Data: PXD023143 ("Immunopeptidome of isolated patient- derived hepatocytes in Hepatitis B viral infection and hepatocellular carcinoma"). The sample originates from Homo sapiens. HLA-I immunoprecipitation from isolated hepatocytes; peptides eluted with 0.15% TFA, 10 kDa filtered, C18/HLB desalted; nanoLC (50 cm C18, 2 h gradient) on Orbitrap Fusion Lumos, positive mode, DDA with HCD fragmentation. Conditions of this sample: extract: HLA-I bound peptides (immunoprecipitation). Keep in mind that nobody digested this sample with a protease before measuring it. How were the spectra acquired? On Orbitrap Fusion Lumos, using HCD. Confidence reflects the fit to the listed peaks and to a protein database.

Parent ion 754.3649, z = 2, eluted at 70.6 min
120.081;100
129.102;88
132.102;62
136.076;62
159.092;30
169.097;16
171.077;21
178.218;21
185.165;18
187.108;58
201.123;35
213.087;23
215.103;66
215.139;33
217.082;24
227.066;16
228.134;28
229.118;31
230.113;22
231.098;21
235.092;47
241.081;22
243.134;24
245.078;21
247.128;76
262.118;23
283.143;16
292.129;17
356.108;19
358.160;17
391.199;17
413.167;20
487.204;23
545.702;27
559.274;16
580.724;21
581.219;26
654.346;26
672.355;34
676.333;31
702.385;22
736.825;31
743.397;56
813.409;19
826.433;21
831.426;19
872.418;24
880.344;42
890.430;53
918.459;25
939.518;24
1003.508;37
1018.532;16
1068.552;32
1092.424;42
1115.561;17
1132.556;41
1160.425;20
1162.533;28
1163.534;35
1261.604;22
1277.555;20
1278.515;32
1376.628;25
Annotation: 247.128 [y2]; 215.103 [b2]; 132.102 [y1]; 187.108 [a2]; 743.397 [b7]; 890.430 [b8]; 1132.556 [b10]; 1003.508 [b9]; 672.355 [b6]; 1068.552 [b10-CH4SO]; 229.118 [y2-H2O]; 654.346 [b6-H2O]; 1376.628 [b12]; 872.418 [b8-H2O]; 939.518 [b9-CH4SO]; 487.204 [y4-H2O]; 1261.604 [b11]; 826.433 [b8-CH4SO]; 413.167 [b4-H2O]; 358.160 [y3-H2O]; 559.274 [b5]
ID: VDSEKLAM(ox)LEEDL - secure
Explained intensity: 38%
Bonds covered: 9 of 12
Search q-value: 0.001
From protein: 3-hydroxyisobutyryl-CoA hydrolase, mitochondrial (HIBCH, Q6NVY1)
Residues: 217-229
Protein's organism: Homo sapiens
Neutral mass: 1506.715 Da
Residues the ladder does not order: V1-D2, S3-K5